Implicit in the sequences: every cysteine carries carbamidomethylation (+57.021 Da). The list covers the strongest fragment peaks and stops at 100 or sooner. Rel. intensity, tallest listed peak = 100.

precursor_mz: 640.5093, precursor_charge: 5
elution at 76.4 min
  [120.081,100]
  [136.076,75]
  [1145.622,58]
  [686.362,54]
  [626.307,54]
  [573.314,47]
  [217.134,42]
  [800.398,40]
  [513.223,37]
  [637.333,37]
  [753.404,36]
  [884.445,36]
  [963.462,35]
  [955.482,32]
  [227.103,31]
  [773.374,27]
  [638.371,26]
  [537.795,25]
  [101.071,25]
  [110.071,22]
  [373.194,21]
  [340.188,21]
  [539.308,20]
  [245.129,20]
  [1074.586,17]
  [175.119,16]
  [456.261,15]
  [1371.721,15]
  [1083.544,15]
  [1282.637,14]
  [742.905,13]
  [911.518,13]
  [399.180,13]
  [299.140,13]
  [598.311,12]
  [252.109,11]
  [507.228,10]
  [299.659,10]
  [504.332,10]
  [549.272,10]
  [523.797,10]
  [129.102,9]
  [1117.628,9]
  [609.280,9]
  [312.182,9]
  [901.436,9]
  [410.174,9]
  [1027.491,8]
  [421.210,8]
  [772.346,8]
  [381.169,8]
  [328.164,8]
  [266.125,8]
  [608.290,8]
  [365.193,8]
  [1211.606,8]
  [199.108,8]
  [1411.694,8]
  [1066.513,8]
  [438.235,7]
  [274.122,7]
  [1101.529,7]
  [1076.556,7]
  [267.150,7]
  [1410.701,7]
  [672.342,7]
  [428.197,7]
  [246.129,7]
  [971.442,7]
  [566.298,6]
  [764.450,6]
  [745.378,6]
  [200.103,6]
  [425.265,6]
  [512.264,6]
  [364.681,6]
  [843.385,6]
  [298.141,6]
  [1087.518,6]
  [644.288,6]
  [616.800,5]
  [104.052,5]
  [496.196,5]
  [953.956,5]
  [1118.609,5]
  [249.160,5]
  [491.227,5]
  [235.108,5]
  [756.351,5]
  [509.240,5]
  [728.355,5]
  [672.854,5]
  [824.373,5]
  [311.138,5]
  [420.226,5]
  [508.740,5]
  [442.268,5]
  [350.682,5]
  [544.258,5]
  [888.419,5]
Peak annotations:
- y1, 175.12
- y2, 312.18
- y3, 425.27
- y4, 539.31
- y5, 638.37
- y6, 753.40
- y7, 884.45
- y8, 955.48
- y9, 1083.54
- y10, 1211.61
- y11, 1282.64
- y12, 1410.70
- y16²⁺, 953.96
- y17²⁺, 1027.49
- b3, 399.18
- b4, 513.22
- b5, 626.31
- b6, 773.37
- b7, 901.44
- y9-NH3, 1066.51
- b3-H2O, 381.17
- b4-NH3, 496.20
- b5-H2O, 608.29
- b5-NH3, 609.28
- b6-NH3, 756.35
- a5, 598.31
- a6, 745.38
- internal-QAQ, 328.16
- internal-HNI, 365.19
- internal-FFD, 410.17
- internal-PFFD, 507.23
- internal-FHNI, 512.26
- immonium Q, 101.07
- immonium M, 104.05
- immonium H, 110.07
- immonium F, 120.08
- y12 13C, 1411.69
Candidates, best first:
- NFHNIFQPFFDMIHQAQQAMDVNLHR 99%
Modified residues: none
Chemical formula: C144H208N42O38S2
Mass error: +0.8 ppm
Bonds covered: 19 of 25
Termini: one end was not made by the enzyme

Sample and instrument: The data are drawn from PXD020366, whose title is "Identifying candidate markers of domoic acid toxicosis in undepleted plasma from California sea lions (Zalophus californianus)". The material is from Zalophus californianus. Sample conditions: material: plasma, undepleted. Enzyme used for proteolysis: trypsin. Instrument | Orbitrap Fusion Lumos.